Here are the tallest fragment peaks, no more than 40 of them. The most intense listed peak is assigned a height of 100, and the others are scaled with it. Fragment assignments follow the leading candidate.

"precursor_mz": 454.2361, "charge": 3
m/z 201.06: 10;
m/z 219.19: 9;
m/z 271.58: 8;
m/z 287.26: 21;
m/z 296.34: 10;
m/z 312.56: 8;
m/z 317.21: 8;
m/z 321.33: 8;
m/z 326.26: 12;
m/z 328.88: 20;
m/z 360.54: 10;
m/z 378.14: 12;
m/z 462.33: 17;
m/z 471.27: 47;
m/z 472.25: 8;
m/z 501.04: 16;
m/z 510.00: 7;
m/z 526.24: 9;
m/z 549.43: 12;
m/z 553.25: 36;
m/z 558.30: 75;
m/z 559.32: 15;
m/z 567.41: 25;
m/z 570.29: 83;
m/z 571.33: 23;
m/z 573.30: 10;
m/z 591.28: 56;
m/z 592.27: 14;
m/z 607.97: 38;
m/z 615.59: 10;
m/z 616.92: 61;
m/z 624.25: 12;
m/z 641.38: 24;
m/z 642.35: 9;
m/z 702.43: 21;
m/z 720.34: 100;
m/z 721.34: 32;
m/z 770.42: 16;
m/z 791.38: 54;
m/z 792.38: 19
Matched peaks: 462.33 = y3, 591.28 = y4, 296.34 = y4++, 720.34 = y5, 360.54 = y5++, 791.38 = y6, 510.00 = y8++, 567.41 = y9++, 616.92 = y10++, 471.27 = b4, 570.29 = b5, 641.38 = b6, 321.33 = b6++, 770.42 = b7, 607.97 = b10++, 573.30 = y4-H2O, 326.26 = b3-NH3, 472.25 = b4 isotope, 571.33 = b5 isotope, 592.27 = y4 isotope, 642.35 = b6 isotope, 721.34 = y5 isotope, 792.38 = y6 isotope
Match: KVDQVAEEK(cm)EK
Probability correct: 0.70
Alternative assignments: none

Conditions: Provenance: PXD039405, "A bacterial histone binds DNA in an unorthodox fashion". Sample details: organism: Bdellovibrio bacteriovorus; material: cells; extract: sucrose gradient top fraction (soluble cytosolic proteins); method: LTQ Orbitrap Velos, CID, 120 min stepped gradient. The proteins underwent trypsin digestion. Fragmentation used: CID. Expect fragment mass errors of up to 0.5 m/z.